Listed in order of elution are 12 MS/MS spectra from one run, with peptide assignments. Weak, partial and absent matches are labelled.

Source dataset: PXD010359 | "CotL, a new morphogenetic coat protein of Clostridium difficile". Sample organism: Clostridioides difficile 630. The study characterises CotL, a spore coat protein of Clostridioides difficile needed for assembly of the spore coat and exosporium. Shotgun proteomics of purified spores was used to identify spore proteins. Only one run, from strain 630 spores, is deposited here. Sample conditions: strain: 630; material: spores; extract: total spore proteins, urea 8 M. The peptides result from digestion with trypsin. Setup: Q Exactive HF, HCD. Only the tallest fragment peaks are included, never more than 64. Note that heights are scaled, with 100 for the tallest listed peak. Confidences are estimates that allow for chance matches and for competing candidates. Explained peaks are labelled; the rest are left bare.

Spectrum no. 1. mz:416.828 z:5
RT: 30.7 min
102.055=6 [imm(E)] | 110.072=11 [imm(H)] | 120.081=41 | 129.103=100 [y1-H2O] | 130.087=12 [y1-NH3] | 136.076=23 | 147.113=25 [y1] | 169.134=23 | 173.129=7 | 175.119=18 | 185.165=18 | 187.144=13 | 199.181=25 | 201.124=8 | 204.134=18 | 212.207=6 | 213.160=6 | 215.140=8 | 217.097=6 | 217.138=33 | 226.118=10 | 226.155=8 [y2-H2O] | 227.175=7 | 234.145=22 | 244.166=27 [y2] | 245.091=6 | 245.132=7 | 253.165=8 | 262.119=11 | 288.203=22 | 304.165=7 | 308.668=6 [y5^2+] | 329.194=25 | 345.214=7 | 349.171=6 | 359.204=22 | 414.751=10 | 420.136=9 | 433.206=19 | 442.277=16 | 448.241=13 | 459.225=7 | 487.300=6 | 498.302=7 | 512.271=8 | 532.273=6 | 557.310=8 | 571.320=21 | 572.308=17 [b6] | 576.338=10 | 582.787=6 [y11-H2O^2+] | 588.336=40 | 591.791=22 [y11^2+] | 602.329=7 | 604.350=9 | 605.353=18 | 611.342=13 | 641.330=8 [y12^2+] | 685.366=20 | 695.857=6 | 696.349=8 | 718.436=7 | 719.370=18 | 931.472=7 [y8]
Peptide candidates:
1) VKESGALLVGGHTVDDKEPK as its M+1 isotope | 90%

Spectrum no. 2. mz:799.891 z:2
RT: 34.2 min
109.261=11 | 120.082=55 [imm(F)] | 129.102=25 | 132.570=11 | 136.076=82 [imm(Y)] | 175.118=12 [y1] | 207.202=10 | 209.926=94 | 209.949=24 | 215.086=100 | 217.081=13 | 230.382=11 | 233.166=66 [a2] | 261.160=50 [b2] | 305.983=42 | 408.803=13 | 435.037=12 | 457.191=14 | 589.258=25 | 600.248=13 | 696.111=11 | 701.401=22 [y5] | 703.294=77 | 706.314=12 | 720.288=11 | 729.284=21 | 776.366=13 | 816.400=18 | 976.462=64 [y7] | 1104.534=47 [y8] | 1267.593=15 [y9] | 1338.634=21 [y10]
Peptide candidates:
1) FIAYQC(cam)DK(cam)NNLR | 70%
2) something unlisted | 30%

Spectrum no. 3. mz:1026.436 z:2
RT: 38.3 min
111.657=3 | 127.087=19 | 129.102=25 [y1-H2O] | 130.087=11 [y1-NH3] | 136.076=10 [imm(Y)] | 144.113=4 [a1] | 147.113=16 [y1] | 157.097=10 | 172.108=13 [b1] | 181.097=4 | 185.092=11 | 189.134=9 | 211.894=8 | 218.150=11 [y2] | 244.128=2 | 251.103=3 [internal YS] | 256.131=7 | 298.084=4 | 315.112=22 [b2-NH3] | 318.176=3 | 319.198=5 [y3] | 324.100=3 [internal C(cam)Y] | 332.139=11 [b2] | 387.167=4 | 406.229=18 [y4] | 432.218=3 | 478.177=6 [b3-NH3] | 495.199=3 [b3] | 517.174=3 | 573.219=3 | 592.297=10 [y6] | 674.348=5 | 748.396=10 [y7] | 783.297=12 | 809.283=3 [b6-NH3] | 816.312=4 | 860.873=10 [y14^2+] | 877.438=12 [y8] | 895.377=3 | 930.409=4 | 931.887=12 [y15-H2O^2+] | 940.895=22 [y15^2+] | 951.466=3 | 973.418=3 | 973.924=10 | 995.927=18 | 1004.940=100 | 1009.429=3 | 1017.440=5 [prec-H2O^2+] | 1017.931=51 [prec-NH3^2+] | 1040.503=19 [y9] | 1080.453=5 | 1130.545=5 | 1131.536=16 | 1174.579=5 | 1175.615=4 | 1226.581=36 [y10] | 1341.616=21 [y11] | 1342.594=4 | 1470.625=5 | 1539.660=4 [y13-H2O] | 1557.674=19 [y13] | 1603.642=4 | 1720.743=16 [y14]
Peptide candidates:
1) (carb)-KC(cam)YSEDWYERGESTAK | 85%
2) something unlisted | 15%

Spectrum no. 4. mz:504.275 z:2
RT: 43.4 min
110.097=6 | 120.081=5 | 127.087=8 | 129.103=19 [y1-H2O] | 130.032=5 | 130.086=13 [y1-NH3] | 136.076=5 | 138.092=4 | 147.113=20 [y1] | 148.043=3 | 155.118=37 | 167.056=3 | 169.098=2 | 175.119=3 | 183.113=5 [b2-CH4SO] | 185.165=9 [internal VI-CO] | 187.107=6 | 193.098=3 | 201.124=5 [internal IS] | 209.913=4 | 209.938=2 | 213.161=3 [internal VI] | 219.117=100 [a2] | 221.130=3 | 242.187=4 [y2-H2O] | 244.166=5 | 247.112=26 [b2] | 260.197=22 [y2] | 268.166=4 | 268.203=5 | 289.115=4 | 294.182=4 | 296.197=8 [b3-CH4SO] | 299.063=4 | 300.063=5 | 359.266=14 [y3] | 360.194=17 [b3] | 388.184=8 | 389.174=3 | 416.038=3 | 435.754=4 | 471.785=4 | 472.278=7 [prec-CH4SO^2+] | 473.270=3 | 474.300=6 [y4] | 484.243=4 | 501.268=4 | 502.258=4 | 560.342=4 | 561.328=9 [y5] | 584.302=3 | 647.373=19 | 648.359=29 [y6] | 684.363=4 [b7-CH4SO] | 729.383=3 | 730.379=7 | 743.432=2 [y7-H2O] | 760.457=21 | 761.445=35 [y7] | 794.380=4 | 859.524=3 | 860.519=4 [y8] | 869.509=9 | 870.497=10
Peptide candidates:
1) M(ox)VISSN(deam)VLK | 99%

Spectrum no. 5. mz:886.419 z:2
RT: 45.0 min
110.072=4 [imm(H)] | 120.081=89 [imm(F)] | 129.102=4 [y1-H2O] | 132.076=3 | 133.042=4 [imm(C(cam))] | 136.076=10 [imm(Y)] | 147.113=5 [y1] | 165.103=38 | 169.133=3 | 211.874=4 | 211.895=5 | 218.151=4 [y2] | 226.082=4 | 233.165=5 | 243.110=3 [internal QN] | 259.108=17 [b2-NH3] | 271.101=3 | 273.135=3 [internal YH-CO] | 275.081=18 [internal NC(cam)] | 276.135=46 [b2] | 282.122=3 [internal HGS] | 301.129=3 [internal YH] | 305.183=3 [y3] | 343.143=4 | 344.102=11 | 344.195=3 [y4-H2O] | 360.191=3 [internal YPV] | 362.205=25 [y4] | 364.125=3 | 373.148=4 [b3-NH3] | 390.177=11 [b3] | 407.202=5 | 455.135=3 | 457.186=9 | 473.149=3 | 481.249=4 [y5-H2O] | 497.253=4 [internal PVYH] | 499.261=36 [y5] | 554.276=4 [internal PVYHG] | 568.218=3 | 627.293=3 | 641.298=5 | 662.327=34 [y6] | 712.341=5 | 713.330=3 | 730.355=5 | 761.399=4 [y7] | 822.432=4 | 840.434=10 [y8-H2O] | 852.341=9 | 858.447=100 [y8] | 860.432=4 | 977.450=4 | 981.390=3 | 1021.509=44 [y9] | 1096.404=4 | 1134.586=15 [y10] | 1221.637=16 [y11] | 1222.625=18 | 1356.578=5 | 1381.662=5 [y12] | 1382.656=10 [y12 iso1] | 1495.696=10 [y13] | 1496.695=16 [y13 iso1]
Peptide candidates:
1) FQNC(cam)SLYPVYHGSAK as its M+1 isotope | 99%

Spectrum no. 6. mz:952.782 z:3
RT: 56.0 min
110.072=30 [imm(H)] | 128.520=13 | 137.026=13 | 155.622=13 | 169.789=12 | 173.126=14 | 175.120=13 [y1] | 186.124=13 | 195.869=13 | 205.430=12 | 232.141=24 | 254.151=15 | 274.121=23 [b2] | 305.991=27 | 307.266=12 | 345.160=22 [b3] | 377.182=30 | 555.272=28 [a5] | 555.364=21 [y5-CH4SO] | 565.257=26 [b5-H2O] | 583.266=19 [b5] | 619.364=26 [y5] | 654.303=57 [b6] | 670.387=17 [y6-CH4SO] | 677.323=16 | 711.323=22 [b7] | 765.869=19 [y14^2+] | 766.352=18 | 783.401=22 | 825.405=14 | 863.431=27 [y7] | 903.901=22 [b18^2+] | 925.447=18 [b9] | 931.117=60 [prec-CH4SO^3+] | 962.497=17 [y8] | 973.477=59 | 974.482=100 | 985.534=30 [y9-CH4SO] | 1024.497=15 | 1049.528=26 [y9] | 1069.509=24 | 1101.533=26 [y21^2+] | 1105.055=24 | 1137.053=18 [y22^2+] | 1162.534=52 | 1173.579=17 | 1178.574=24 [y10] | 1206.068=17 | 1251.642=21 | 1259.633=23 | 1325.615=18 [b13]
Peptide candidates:
1) IC(cam)ATHAGLTVGEDGASHESVEDIAIM(ox)R as its M+1 isotope | 99%

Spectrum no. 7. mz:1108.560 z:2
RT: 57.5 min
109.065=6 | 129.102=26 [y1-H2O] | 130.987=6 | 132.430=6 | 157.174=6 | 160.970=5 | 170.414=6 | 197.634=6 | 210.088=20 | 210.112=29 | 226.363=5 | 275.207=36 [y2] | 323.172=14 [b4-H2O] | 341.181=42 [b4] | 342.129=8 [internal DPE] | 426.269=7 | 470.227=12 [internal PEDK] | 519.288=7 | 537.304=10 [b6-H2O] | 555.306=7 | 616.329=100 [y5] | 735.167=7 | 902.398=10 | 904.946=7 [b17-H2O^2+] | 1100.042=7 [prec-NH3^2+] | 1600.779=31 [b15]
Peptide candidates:
1) (+26)-VGTGLTADC(cam)TKLEIDPEDKK | 35%
2) something unlisted | 65%

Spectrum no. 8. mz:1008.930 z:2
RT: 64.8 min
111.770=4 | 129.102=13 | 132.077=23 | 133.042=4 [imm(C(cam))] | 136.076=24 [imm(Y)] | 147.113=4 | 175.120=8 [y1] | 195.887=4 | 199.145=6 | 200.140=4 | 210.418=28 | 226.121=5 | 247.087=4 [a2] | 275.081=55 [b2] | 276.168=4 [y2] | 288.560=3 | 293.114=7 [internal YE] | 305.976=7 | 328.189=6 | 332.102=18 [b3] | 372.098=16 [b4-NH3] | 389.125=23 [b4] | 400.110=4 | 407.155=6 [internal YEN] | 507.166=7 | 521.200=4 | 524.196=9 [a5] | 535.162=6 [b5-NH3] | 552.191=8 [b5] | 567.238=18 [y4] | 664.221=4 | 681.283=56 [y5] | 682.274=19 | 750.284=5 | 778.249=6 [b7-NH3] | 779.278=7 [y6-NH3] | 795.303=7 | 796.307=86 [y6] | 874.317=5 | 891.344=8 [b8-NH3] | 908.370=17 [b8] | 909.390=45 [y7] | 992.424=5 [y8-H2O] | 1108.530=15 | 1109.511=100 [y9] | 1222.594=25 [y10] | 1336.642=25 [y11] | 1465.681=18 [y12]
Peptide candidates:
1) NC(cam)GGYENIVTLN(deam)NC(cam)MTR | 60%
2) NC(cam)GGYENIVTLNN(deam)C(cam)MTR | 40%
These differ only in where the modification sits.

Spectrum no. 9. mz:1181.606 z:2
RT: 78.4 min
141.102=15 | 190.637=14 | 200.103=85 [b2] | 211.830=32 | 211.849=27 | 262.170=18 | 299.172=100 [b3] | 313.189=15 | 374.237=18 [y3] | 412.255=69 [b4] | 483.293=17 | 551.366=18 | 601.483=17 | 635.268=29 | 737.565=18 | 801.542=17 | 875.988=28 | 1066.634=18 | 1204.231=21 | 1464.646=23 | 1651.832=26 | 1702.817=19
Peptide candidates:
1) AQVLIAPAMNTNM(ox)YENPIVQK as its M+1 isotope | 30%
2) AQVLIAPAM(ox)NTNMYENPIVQK as its M+1 isotope | 30%
3) something unlisted | 40%
These differ only in where the modification sits.

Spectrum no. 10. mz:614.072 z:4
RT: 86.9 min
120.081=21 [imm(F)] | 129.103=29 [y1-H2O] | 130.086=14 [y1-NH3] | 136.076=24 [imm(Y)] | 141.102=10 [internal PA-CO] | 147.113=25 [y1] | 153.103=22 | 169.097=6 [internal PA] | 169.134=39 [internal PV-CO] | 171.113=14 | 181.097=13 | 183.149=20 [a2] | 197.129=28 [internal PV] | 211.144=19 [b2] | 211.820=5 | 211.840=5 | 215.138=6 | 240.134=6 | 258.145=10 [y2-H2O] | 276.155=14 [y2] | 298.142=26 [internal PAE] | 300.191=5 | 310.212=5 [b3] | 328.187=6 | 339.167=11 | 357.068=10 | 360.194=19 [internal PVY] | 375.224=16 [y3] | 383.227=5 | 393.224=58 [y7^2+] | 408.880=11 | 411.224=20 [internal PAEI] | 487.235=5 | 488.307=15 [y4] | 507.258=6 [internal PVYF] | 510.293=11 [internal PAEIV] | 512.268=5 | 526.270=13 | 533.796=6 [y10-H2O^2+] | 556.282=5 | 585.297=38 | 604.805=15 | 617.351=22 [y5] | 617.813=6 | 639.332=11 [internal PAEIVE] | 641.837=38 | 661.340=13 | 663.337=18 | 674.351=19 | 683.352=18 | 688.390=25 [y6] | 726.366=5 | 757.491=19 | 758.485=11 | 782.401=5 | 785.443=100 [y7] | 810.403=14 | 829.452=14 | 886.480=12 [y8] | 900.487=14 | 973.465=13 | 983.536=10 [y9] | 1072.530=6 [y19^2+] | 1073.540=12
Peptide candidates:
1) LPVYFH(cam)GRPGGMTPTPAEIVEK | 55%
2) LPVYFHGRPGGM(cam)TPTPAEIVEK | 5%
3) something unlisted | 40%
These differ only in where the modification sits.

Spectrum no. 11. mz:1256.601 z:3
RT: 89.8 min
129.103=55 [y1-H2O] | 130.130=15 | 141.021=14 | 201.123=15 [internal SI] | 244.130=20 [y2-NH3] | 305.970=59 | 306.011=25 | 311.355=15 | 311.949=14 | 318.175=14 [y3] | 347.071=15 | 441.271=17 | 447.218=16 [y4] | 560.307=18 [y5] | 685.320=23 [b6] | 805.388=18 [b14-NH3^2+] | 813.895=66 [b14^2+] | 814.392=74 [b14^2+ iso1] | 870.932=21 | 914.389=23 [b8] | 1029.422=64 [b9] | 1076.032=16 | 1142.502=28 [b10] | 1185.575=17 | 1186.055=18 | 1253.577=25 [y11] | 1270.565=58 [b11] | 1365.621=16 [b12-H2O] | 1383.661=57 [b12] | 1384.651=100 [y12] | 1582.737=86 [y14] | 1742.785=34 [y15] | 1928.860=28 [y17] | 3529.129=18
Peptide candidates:
1) EGIRNDNDDIQIKDIVSVC(cam)PTMSIENSYIEGNK as its M+1 isotope | 90%

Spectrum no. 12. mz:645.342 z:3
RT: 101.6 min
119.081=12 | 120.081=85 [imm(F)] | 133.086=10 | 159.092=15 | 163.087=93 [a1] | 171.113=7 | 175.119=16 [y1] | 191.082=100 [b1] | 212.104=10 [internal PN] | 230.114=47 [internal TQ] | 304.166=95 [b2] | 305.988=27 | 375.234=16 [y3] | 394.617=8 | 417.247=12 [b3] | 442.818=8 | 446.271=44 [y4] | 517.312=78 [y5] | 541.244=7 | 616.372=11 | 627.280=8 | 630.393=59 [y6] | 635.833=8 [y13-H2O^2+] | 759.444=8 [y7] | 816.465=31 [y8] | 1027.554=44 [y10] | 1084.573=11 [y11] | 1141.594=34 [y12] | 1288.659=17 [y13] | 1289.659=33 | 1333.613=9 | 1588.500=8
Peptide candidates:
1) (carb)-FLITQFGGPNGELAASLR | 90%